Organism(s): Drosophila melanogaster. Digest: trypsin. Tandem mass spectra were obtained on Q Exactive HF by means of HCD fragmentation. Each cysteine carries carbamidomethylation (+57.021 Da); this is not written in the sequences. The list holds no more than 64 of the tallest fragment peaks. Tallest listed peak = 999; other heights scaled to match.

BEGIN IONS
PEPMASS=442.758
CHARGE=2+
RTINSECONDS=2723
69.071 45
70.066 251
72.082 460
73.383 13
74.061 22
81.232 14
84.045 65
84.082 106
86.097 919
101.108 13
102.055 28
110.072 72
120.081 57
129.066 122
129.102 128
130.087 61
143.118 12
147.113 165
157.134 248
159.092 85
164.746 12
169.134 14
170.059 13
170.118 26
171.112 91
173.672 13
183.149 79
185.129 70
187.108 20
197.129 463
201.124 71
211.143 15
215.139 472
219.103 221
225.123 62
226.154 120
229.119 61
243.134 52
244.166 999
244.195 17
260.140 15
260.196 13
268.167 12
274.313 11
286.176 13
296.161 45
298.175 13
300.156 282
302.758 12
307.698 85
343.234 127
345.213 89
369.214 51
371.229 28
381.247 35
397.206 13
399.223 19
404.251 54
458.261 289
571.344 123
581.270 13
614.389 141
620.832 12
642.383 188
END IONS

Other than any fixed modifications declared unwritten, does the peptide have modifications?
No, none.

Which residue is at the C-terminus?
Residue: lysine (K).

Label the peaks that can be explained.
70.066: P immonium; 72.082: V immonium; 84.045: E-H2O immonium; 84.082: K-NH3 immonium; 86.097: L/I immonium; 101.108: K immonium; 102.055: a1+; 129.102: y1-H2O+; 130.087: y1-NH3+; 147.113: y1+; 157.134: IA-CO internal; 169.134: VP-CO internal; 185.129: IA internal; 197.129: VP internal; 201.124: ID-CO internal; 215.139: a2+; 225.123: b2-H2O+; 226.154: y2-H2O+; 229.119: ID internal; 243.134: b2+; 244.166: y2+; 286.176: y5++; 296.161: b3-H2O+; 300.156: AID internal; 343.234: y3+; 399.223: AIDV internal; 458.261: y4+; 571.344: y5+; 642.383: y6+

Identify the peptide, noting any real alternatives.
1. EIAIDVPK (99%)

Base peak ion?
Peak at m/z 244.166, assigned y2+: the last 2 residues (PK), charge 1+.